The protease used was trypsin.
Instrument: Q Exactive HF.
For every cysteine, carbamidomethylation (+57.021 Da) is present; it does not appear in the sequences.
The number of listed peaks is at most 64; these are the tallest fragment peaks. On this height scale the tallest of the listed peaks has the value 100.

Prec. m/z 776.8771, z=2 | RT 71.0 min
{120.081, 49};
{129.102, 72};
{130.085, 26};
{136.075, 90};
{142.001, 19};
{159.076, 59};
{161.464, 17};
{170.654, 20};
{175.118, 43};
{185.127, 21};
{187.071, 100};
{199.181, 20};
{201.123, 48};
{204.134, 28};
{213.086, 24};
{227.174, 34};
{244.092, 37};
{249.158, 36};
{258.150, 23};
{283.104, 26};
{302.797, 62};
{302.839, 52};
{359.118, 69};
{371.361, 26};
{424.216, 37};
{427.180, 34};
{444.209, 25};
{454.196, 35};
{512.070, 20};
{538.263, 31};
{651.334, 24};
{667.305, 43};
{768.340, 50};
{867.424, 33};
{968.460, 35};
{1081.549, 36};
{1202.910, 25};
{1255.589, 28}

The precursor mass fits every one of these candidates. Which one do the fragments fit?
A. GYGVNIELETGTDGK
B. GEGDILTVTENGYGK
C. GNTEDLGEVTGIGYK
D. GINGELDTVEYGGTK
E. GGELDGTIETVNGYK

Which one? B, GEGDILTVTENGYGK.

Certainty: 99%
Fragment annotation: 187.071 b2 | 136.075 immonium Y | 129.102 y1-H2O | 359.118 b4 | 159.076 a2 | 768.340 y7 | 201.123 int(TV) | 667.305 y6 | 424.216 y4 | 244.092 b3 | 1081.549 y10 | 968.460 y9 | 454.196 b5-H2O | 227.174 int(IL) | 867.424 y8 | 538.263 y5 | 204.134 y2 | 130.085 y1-NH3 | 444.209 int(VTEN) | 199.181 int(IL-CO)